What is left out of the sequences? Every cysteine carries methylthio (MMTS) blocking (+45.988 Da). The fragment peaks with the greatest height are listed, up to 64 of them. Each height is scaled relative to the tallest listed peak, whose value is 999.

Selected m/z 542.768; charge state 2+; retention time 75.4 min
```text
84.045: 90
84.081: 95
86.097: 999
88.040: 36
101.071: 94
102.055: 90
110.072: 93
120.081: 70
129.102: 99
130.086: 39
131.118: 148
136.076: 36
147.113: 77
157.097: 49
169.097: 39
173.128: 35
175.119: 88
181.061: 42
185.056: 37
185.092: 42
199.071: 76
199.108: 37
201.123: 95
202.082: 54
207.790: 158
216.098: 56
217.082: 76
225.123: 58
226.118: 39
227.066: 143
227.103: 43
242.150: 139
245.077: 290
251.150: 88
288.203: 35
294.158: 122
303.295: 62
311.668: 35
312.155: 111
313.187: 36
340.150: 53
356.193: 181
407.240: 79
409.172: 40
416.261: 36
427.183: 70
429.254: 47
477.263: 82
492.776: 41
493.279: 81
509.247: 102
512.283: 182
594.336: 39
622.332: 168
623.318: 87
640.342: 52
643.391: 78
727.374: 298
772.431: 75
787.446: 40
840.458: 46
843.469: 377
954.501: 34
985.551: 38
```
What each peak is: y3+ +HIS 356.193, y5+ +GV 512.283, y6+ +Q 640.342, y7+ +S 727.374, y8+ +I 840.458, b2+ +ED 245.077, y1-H2O+ 88.040, y2-H2O+ 201.123, y6-H2O+ 622.332, y6-NH3+ 623.318, y6-H2O++ 311.668, b2-H2O+ 227.066, b3-H2O+ 340.150, b4-H2O+ 427.183, a1+ 102.055, a2+ 217.082, internal GV-CO 129.102, internal GV 157.097, internal SQ 216.098, internal HI 251.150, internal GVH 294.158, internal GVHI 407.240, imm E-H2O 84.045, imm L/I 86.097, imm Q 101.071, imm H 110.072
Best candidate: EDISQGVHIS
Chance of being right: 99%
Could also be: nothing close
Formula: C45H73N13O18 | From protein: U4/U6 small nuclear ribonucleoprotein Prp3 (Prpf3, Q922U1) | Position in protein: 535-544 | Stretches of unproven order: E1-D2, G6-V7, H8-S10

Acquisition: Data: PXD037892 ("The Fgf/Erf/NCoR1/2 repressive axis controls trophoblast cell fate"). Sample source (organism): Mus musculus. Experimental condition: strain: TSGFP trophoblast stem cell line; material: trophoblast stem cells; genotype: Tbl1x-3xFlag overexpression; treatment: PD0325901; dose: 3 µM; extract: anti-FLAG co-immunoprecipitation of nuclear extract, on-bead digest; method: Q Exactive HF. Proteolytic enzyme: trypsin. Acquired with HCD fragmentation.